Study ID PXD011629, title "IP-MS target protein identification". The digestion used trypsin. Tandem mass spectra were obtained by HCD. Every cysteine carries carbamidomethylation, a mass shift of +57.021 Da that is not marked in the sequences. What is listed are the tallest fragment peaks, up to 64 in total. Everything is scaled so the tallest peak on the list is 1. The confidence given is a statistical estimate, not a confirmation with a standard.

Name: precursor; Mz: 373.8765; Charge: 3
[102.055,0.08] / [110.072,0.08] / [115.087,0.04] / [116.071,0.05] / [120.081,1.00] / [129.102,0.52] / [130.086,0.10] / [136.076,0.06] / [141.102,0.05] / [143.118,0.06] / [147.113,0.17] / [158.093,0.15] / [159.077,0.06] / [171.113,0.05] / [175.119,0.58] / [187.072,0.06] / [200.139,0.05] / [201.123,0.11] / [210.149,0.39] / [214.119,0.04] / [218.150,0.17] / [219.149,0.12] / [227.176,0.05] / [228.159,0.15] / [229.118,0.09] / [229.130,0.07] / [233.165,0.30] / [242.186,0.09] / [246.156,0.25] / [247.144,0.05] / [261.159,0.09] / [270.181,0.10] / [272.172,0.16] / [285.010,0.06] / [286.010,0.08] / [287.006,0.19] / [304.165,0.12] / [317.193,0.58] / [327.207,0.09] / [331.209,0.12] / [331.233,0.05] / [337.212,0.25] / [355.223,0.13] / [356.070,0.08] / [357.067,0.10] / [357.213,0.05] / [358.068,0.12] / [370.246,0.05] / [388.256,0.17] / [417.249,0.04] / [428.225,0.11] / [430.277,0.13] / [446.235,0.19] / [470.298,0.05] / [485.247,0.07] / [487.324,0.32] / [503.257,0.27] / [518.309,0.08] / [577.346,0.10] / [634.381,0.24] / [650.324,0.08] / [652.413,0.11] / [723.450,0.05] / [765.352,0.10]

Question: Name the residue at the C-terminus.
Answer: Arginine (R)

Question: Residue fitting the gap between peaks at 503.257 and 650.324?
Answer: A difference of 147.067 is observed; it matches phenylalanine (F), residue mass 147.068.

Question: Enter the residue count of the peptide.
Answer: Length: 10 residues.

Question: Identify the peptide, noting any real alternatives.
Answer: LKIDFGEAAR
Confidence in the match: near certain, 99%

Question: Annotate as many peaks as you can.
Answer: 102.06 immonium E | 120.08 immonium F | 158.09 y1-NH3 | 175.12 y1 | 229.13 y2-NH3 | 242.19 b2 | 246.16 y2 | 317.19 y3 | 357.21 int. KID | 428.23 y4-H2O | 446.24 y4 | 470.30 b4 | 485.25 y5-H2O | 503.26 y5 | 650.32 y6 | 765.35 y7

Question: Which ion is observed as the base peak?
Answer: The ion immonium F accounts for m/z 120.081: the immonium ion of phenylalanine.

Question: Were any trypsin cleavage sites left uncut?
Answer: 1 missed, following K2.

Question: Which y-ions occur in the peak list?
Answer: y1, y2, y3, y4, y5, y6 and y7.

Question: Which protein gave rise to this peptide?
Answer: Guanine nucleotide-binding protein G(i) subunit alpha-3 (GNAI3, P08754, Homo sapiens), residues 91 to 100.